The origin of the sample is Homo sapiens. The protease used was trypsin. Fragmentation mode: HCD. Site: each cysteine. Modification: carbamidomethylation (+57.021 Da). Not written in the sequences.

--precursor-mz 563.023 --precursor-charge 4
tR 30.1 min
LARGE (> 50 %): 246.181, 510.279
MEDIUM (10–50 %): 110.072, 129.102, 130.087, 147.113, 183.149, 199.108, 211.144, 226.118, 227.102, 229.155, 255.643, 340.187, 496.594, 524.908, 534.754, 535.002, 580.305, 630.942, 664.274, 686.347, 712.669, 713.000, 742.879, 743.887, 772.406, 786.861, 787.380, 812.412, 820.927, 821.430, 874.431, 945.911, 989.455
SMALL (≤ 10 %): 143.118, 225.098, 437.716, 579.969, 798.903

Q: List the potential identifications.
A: {"LPELSHPQSDGVDSTSHTDVK": 0.99}

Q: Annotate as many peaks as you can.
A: 110.07: imm(H) | 129.10: y1-18 | 130.09: y1-17 | 147.11: y1 | 183.15: a2 | 211.14: b2 | 229.16: y2-17 | 246.18: y2 | 340.19: b3 | 437.72: y8^2 | 524.91: y15^3 | 534.75: y20^4 | 535.00: y20^4 13C | 686.35: y6 | 712.67: y20^3 | 713.00: y20^3 13C | 786.86: y15^2 | 874.43: y8 | 989.46: y9